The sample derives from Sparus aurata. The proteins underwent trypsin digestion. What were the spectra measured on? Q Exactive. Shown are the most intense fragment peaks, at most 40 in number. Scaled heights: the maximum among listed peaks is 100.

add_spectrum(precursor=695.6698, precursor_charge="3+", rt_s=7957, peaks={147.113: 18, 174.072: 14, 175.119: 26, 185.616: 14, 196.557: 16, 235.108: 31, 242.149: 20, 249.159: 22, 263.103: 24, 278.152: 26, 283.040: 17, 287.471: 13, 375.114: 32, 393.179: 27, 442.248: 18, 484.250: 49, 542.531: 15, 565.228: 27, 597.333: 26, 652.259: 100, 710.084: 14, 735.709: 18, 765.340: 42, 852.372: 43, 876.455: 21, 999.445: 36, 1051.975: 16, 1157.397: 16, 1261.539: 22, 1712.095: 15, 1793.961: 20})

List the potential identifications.
IQQNLQVFDFSLSGDDMK
Probability: 0.99

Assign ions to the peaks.
y1+ = 147.113 | y2+ = 278.152 | y3+ = 393.179 | y5+ = 565.228 | y6+ = 652.259 | y7+ = 765.340 | y8+ = 852.372 | y9+ = 999.445 | y11+ = 1261.539 | b2+ = 242.149 | b4+ = 484.250 | b5+ = 597.333 | int FS = 235.108 | int FD = 263.103 | int SGDD = 375.114

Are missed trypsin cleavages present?
There are none.